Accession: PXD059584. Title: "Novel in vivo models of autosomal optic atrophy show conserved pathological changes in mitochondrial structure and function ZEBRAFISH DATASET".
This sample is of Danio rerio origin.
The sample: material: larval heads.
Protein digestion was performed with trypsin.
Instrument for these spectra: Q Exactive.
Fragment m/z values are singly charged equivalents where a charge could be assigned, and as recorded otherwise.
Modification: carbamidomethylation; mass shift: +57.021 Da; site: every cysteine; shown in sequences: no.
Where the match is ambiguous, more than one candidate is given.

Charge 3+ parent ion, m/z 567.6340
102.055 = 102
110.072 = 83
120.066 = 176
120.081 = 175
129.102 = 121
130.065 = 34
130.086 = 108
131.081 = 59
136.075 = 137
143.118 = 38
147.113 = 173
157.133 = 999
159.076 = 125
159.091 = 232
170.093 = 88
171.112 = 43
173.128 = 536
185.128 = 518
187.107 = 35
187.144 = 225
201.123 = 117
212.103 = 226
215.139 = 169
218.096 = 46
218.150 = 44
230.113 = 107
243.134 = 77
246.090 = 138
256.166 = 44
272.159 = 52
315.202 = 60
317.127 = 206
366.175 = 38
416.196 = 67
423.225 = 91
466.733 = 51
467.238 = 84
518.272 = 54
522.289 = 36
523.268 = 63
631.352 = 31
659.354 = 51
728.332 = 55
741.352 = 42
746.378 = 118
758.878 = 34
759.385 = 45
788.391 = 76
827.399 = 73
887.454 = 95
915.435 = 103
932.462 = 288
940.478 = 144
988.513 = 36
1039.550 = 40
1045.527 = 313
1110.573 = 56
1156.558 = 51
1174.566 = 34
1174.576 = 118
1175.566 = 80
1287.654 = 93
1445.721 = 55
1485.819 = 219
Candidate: ALASALEGTVEHVFEK, confident, 99%
Molecular formula: C76H121N19O25
Theoretical neutral mass: 1699.8781 Da
Precursor error: +1.2 ppm
Backbone bonds with an ion: 12 of 15
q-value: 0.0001
Source protein: Uncharacterized protein col6a3 isoform X1 (col6a3, A0AC58GGD6)
Organism: Danio rerio
Identified fragments: {"immonium E": 102.06, "immonium H": 110.07, "immonium F": 120.08, "y1-H2O": 129.10, "y1-NH3": 130.09, "y1": 147.11, "a2": 157.13, "b2": 185.13, "int(ASA-H2O)": 212.10, "int(ASA)": 230.11, "b3": 256.17, "int(LAS)": 272.16, "int(VEH)": 366.18, "y3": 423.23, "y4": 522.29, "y9++": 523.27, "y5": 659.35, "y14++": 758.88, "y14++ M+1": 759.39, "y6": 788.39, "y7": 887.45, "y8": 988.51, "y9": 1045.53, "y10-H2O": 1156.56, "y10": 1174.58, "y11": 1287.65, "y13": 1445.72}